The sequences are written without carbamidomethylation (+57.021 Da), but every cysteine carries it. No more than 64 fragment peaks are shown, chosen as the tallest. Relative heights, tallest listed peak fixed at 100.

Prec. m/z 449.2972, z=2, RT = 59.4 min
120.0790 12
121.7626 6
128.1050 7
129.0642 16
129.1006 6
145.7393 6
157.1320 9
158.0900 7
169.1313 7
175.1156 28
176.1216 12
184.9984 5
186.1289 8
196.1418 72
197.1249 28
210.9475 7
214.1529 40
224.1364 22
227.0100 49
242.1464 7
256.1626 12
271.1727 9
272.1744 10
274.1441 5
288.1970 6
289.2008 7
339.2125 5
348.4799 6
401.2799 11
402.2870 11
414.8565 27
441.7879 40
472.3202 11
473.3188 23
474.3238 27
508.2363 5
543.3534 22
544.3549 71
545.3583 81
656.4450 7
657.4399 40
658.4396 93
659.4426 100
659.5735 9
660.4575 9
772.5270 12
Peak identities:
ion	m/z
y1-NH3	158.0900
y1	175.1156
a2	214.1529
b2-H2O	224.1364
b2	242.1464
y2-NH3	271.1727
y2	288.1970
y3	401.2799
y4	472.3202
y5	543.3534
y6	656.4450
Possible peptides: {"QIIAALLR": "confident"}
Error: -1.0 ppm
Intensity explained: 17%
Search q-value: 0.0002
Neutral mass: 896.580 Da
Order taken from the database: Q1-I2

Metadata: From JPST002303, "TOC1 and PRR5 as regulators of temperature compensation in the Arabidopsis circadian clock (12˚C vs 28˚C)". The specimen is from Arabidopsis thaliana. Proteins were subjected to digestion with trypsin. Instrument = Orbitrap Exploris 480; fragmentation = HCD.